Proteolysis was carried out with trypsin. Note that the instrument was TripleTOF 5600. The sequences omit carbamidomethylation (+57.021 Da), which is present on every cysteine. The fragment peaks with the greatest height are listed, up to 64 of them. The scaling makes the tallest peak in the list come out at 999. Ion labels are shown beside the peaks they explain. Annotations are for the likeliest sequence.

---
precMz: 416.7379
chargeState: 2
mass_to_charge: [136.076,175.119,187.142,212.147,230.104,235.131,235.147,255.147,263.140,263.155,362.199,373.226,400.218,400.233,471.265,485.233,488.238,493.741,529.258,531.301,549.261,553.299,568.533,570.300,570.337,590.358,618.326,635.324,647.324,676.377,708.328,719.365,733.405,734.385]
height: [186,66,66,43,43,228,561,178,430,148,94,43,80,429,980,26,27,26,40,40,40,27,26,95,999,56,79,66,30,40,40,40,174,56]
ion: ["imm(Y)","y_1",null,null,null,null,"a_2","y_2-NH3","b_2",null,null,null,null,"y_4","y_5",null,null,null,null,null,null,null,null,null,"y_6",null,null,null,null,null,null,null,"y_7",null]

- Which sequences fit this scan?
  VYVAGAPR, confident, 99%

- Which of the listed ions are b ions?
  b2.

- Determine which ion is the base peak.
  Ion: y_6. m/z: 570.337. Corresponds to the last 6 residues (VAGAPR), charge 1+.